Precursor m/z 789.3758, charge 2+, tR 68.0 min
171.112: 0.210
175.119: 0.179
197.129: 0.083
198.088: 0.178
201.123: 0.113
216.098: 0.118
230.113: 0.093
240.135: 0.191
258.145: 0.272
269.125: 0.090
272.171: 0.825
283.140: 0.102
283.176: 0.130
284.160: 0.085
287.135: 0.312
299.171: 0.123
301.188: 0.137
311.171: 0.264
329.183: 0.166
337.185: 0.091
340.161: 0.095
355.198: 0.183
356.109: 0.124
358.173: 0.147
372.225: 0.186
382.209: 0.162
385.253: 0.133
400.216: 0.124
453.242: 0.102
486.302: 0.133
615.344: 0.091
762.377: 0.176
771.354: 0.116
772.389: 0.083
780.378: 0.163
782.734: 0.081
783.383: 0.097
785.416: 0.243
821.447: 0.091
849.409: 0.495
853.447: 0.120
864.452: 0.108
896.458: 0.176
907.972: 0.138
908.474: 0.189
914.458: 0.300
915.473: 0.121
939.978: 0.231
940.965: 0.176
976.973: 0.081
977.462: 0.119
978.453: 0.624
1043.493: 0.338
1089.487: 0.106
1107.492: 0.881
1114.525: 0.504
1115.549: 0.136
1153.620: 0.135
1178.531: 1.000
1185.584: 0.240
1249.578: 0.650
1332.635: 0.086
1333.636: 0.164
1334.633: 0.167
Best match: LGSAAAEESM[Oxidation]ETLPR (prob. 99%)
Error: -2.1 ppm
Share of listed intensity explained: 65%
Backbone bonds with an ion: 13 of 14
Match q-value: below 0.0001
From protein: Nucleolar RNA helicase 2 (LOC100774208, A0A8C2MB35)
Measured neutral mass: 1576.737 Da
Order not fixed by the main ion series: L1-G2
What each peak is:
171.11,b2
175.12,y1
198.09,int GSA-H2O
216.10,int GSA
230.11,int SAA
240.14,b3-H2O
258.15,b3
272.17,y2
287.14,int GSAA
301.19,a4
311.17,b4-H2O
329.18,b4
372.23,a5
382.21,b5-H2O
385.25,y3
400.22,b5
453.24,b6-H2O
486.30,y4
615.34,y5
762.38,y6
780.38,precursor-H2O++
785.42,y7-CH4SO
849.41,y7
914.46,y8-CH4SO
978.45,y8
1043.49,y9-CH4SO
1089.49,y9-H2O
1107.49,y9
1178.53,y10
1249.58,y11

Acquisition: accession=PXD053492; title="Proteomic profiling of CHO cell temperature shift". The specimen is from Cricetulus griseus. The sample: strain: CHO-K1 (monoclonal antibody producing); material: cells; medium: SFM-II; treatment: temperature shift to 31 °C. The proteins underwent trypsin digestion. The instrument in this experiment was Orbitrap Eclipse; ions were fragmented by HCD.